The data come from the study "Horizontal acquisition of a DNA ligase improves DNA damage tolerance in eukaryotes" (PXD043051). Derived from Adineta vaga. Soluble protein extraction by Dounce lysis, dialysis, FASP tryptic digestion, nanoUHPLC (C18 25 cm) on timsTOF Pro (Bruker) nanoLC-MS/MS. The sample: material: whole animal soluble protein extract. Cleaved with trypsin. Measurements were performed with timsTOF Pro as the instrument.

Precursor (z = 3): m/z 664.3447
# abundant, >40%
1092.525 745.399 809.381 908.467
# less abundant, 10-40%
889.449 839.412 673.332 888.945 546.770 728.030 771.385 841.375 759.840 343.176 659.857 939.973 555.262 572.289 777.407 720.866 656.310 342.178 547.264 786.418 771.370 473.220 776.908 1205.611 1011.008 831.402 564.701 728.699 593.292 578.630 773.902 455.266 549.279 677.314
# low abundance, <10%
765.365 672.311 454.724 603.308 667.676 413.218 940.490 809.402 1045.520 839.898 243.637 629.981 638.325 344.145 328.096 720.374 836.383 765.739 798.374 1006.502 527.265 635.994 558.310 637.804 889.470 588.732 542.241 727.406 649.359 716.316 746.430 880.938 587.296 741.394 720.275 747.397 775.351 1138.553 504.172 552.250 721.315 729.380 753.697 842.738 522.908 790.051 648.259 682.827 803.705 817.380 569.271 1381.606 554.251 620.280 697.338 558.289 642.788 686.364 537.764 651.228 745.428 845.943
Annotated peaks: 342.178: int NNL | 413.218: y3 | 454.724: y7(2+) | 473.220: int MNNL | 537.764: y9-18(2+) | 546.770: y9(2+) | 549.279: int PSHVQ | 603.308: y10(2+) | 656.310: b6-17 | 659.857: y11(2+) | 672.311: y5 | 673.332: b6 | 765.365: y13-17(2+) | 771.385: y6 | 773.902: y13(2+) | 786.418: b7 | 839.412: y14(2+) | 888.945: y15(2+) | 889.449: y15(2+) 13C | 1092.525: y9 | 1205.611: y10
Peptide: ITVMNNLIPSHVQMHEK
Certainty: 99%
Other candidates: none found
Modified residues: none
Chemical formula: C86H143N25O25S2
Theoretical neutral mass: 1990.0128 Da
Matched intensity: 32%
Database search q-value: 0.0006
Residues the ladder does not order: I1-T2, P9-S10, Q13-M14, H15-K17